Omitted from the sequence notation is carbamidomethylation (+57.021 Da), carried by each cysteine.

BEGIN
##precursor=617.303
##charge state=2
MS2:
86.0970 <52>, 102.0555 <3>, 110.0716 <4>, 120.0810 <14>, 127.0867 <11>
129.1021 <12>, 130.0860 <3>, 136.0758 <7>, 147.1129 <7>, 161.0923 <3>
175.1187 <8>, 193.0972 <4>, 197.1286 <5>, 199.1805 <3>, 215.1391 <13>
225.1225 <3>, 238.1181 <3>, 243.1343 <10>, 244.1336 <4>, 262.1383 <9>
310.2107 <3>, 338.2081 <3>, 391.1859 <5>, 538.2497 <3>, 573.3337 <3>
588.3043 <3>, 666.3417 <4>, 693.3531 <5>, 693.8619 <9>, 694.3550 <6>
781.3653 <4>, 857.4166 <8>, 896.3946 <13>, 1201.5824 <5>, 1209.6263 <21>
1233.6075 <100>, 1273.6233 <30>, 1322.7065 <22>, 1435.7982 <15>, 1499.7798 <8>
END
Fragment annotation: 147.11 -> y1 +K, 262.14 -> y2 +D, 391.19 -> y3 +E, 538.25 -> y4 +F, 666.34 -> y5 +K, 781.37 -> y6 +D, 896.39 -> y7 +D, 225.12 -> b2 +[Gln->pyro-Glu]-QL, 338.21 -> b3 +L, 129.10 -> y1-H2O, 130.09 -> y1-NH3, 197.13 -> a2, 310.21 -> a3, 86.10 -> imm(L/I), 102.06 -> imm(E), 120.08 -> imm(F)
Proposed sequence: [Gln->pyro-Glu]-QLLDDKFEDK
Estimated probability: 0.99
Other contenders: none close
Modified residues: cyclisation to pyroglutamate on the N-terminus; Formula: C55H84N12O20; Calculated mass: 1232.5925 Da; Share of listed intensity explained: 32%; Cleavages seen: 8 of 9; Source protein: DNA-directed RNA polymerase subunit beta (rpoB, Q51561); Observed mass: 1232.591 Da; Stretches of unproven order: Q1-L2

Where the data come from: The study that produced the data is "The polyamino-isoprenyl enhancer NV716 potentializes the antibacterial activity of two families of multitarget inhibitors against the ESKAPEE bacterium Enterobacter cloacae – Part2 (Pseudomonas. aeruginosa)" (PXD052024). This one is from Pseudomonas aeruginosa BWHPSA046. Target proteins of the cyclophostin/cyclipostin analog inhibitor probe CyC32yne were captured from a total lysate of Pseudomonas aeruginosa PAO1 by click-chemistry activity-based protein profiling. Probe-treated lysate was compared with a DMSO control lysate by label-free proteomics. Sample conditions: strain: PAO1; material: total cell lysate; extract: streptavidin enrichment of desthiobiotin-clicked proteins. Peptides were generated by digestion with trypsin. The peptides were measured on Q Exactive Plus. Charge deconvolution was applied to those fragments whose charge was readable.